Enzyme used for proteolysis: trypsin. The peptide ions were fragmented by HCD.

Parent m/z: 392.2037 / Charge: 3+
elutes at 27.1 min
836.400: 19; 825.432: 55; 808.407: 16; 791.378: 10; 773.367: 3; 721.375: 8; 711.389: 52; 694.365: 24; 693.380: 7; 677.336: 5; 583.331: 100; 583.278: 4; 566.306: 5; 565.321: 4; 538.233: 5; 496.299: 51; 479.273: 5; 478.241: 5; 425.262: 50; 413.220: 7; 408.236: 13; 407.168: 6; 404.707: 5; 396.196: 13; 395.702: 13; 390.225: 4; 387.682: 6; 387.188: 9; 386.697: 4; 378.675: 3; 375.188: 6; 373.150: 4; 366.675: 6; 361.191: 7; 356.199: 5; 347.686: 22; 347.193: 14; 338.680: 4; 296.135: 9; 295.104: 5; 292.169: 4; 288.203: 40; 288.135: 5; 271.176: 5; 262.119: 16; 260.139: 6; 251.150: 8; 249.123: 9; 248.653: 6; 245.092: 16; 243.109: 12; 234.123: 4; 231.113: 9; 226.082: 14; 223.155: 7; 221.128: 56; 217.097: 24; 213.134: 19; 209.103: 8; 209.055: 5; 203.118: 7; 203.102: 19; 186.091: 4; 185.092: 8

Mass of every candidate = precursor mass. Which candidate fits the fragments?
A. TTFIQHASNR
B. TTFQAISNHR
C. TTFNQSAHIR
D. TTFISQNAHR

Chosen: C (TTFNQSAHIR). Tally of matched b and y ions: 3 for A, 3 for B, 12 for C and 3 for D.

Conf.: 0.99
What each peak is: 583.331 [y5] | 221.128 [TF-28 internal] | 825.432 [y7] | 711.389 [y6] | 496.299 [y4] | 425.262 [y3] | 288.203 [y2] | 694.365 [y6-17] | 347.686 [y6-17^2] | 203.102 [b2] | 213.134 [y3^2] | 262.119 [FN internal] | 808.407 [y7-17] | 347.193 [y6-18^2] | 408.236 [y3-17] | 243.109 [NQ internal] | 231.113 [TF-18 internal] | 296.135 [SAH internal] | 249.123 [TF internal] | 209.103 [AH internal] | 185.092 [b2-18] | 251.150 [HI internal] | 413.220 [y7^2] | 693.380 [y6-18] | 223.155 [HI-28 internal] | 248.653 [y4^2] | 271.176 [y2-17] | 356.199 [y6^2] | 479.273 [y4-17] | 566.306 [y5-17] | 478.241 [y8-17^2] | 404.707 [y7-17^2] | 234.123 [FN-28 internal] | 565.321 [y5-18] | 292.169 [y5^2]